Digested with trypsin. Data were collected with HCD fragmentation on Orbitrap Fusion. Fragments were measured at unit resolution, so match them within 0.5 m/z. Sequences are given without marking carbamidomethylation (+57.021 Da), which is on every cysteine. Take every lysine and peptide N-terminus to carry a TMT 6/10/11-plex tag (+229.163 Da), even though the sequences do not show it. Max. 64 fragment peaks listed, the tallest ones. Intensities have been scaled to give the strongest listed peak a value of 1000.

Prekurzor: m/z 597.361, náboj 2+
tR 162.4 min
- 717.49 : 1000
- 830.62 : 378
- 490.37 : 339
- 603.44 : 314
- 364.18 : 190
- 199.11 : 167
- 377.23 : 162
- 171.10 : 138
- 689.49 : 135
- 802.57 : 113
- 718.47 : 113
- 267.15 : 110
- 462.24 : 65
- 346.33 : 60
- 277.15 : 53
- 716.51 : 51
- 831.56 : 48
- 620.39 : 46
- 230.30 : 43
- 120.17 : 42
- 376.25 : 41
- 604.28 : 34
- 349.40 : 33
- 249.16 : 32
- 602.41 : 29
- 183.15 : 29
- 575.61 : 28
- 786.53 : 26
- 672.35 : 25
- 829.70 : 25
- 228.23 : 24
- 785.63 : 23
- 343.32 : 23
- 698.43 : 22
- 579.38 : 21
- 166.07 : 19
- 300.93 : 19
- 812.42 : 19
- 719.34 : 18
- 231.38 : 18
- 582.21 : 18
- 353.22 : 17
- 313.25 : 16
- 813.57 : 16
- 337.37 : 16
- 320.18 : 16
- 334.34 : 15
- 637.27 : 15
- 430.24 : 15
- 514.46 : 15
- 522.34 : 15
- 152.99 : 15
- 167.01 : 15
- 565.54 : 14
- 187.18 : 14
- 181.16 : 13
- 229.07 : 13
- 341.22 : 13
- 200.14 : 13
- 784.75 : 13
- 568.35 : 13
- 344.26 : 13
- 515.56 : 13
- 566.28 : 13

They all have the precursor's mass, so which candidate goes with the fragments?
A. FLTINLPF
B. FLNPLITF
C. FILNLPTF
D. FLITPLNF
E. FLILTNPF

C: FILNLPTF. For the b and y ions, the match counts are 5 for A, 5 for B, 8 for C, 4 for D and 5 for E.

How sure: 99%
Assignments:
* 120.17 = imm F
* 249.16 = y2-18
* 267.15 = y2
* 349.40 = a1
* 364.18 = y3
* 377.23 = b1
* 490.37 = b2
* 603.44 = b3
* 604.28 = b3 13C
* 689.49 = a4
* 717.49 = b4
* 718.47 = b4 13C
* 802.57 = a5
* 830.62 = b5
* 831.56 = b5 13C